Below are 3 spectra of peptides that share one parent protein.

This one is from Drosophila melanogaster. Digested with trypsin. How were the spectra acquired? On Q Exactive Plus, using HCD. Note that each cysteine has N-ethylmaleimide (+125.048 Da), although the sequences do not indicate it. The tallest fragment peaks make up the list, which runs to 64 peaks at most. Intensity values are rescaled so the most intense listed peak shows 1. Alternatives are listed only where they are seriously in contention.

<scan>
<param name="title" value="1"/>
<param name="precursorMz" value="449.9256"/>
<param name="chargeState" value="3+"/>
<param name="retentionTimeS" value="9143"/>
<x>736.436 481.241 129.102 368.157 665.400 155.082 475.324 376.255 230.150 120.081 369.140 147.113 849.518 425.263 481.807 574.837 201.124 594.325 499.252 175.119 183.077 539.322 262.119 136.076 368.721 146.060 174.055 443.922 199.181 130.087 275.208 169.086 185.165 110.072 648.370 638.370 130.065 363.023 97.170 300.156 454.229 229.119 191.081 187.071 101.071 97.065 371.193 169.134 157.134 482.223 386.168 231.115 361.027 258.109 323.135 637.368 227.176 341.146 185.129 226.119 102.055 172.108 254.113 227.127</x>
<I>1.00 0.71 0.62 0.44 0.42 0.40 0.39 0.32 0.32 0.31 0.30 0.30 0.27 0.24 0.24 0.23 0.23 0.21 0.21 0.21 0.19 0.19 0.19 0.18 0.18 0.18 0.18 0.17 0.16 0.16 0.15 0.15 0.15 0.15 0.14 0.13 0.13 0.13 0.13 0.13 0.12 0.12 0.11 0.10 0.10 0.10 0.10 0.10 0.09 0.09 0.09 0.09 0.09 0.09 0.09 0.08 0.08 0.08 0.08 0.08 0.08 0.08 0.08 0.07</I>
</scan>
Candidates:
* QAADIIAW[Trp->Kynurenin]VTKK (prob. 90%)
Fragment assignments: 101.07 (a(1)+) | 129.10 (y(1)-H2O+) | 130.09 (y(1)-NH3+) | 147.11 (y(1)+) | 157.13 (int(IA-CO)) | 172.11 (a(2)+) | 183.08 (b(2)-NH3+) | 185.13 (int(IA)) | 187.07 (int(AD)) | 199.18 (int(II-CO)) | 201.12 (int(VT)) | 227.18 (int(II)) | 229.12 (int(DI)) | 230.15 (int(TK)) | 254.11 (b(3)-NH3+) | 258.11 (int(AAD)) | 262.12 (int(AW[Trp->Kynurenin])) | 275.21 (y(2)+) | 300.16 (int(ADI)) | 368.16 (b(4)-H2O+) | 368.72 (y(6)++) | 369.14 (b(4)-NH3+) | 371.19 (int(AADI)) | 376.26 (y(3)+) | 386.17 (b(4)+) | 425.26 (y(7)++) | 443.92 (p-H2O+++) | 475.32 (y(4)+) | 481.24 (b(5)-H2O+) | 481.81 (y(8)++) | 482.22 (b(5)-NH3+) | 499.25 (b(5)+) | 539.32 (y(9)++) | 574.84 (y(10)++) | 594.33 (b(6)-H2O+) | 648.37 (y(5)-NH3+) | 665.40 (y(5)+) | 736.44 (y(6)+) | 849.52 (y(7)+)

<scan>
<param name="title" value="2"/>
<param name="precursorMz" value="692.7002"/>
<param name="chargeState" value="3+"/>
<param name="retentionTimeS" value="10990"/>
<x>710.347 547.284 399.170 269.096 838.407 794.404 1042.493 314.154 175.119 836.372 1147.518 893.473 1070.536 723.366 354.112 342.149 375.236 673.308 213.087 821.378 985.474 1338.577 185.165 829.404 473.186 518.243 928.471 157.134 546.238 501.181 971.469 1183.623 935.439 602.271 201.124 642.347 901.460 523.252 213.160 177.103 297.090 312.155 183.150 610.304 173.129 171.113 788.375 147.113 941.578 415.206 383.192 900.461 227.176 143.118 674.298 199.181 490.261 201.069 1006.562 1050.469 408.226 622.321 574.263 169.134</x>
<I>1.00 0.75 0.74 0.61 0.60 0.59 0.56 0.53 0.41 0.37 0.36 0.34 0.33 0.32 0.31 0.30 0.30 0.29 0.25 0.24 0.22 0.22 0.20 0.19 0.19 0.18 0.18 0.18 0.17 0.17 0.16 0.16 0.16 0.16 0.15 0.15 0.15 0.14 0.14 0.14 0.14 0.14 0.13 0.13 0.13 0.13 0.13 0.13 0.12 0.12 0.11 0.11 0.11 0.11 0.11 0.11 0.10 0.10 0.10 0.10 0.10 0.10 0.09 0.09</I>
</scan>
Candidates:
* EAEVKVEEGVLVATVDNFK (prob. 99%)
Fragment assignments: 147.11 (y(1)+) | 408.23 (y(3)+) | 523.25 (y(4)+) | 622.32 (y(5)+) | 723.37 (y(6)+) | 794.40 (y(7)+) | 893.47 (y(8)+) | 971.47 (b(9)+) | 1006.56 (y(9)+) | 1070.54 (b(10)+) | 1183.62 (b(11)+)

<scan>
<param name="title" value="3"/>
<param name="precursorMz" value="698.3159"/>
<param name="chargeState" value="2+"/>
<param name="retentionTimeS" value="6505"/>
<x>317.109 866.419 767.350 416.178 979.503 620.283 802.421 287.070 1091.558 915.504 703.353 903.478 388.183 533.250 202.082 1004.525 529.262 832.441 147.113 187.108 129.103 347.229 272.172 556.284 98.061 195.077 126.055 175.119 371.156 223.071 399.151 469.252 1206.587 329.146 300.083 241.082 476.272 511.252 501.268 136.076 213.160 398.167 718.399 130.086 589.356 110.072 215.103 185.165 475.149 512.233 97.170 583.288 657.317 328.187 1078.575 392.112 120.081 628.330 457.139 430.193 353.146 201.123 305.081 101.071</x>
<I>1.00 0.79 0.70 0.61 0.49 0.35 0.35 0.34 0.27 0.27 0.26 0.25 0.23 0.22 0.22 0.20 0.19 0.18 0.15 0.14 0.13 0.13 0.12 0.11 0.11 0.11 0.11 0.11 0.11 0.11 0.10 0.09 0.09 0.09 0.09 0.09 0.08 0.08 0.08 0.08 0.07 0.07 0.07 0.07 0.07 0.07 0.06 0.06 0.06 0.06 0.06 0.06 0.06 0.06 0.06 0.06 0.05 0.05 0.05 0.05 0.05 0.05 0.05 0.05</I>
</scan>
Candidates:
* [Acetyl]-M[Oxidation]DSTANELESIK (prob. 90%)
Fragment assignments: 129.10 (y(1)-H2O+) | 130.09 (y(1)-NH3+) | 147.11 (y(1)+) | 241.08 (b(2)-CH4SO+) | 287.07 (b(2)-H2O+) | 305.08 (b(2)+) | 347.23 (y(3)+) | 392.11 (b(3)+) | 475.15 (b(4)-H2O+) | 476.27 (y(4)+) | 589.36 (y(5)+) | 718.40 (y(6)+) | 832.44 (y(7)+) | 903.48 (y(8)+) | 1004.53 (y(9)+) | 1091.56 (y(10)+) | 1206.59 (y(11)+)

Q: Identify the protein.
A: Protein disulfide-isomerase (Pdi, P54399).

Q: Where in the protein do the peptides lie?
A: EAEVKVEEGVLVATVDNFK (20-38), QAADIIAWVTKK (121-132), MDSTANELESIK (425-436).

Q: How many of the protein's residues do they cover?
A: They account for 43 of the protein's 496 residues (9%).